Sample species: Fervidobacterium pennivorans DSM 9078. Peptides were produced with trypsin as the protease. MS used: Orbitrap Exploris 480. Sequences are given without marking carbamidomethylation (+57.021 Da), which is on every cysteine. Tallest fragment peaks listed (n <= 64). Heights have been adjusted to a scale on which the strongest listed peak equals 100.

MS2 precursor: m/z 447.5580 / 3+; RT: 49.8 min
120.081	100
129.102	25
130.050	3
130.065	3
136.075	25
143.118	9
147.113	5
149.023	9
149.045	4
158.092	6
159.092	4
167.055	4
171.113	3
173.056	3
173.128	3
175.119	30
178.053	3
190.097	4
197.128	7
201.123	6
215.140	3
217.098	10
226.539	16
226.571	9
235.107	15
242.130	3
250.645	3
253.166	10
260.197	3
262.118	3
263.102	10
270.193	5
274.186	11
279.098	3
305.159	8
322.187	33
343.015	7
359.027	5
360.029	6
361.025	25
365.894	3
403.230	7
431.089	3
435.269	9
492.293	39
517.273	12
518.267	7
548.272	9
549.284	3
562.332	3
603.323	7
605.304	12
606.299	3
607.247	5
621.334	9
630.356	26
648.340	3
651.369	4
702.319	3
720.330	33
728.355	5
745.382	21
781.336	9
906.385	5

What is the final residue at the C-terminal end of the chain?
R, that is, arginine.

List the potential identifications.
1) IRYDGDEGLFR [firm, 99%]

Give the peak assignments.
immonium F (120.081), y4 (492.293), b6 (720.330), y2 (322.187), y1 (175.119), immonium Y (136.075), b5 (605.304), b2-NH3 (253.166), y3 (435.269), y5 (621.334), internal GL-CO (143.118), y2-NH3 (305.159), y5-H2O (603.323), y1-NH3 (158.092), b8 (906.385), b2 (270.193), b6-H2O (702.319), internal DG (173.056), internal YD (279.098), internal GL (171.113)

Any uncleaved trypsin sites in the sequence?
n = 1; after R2.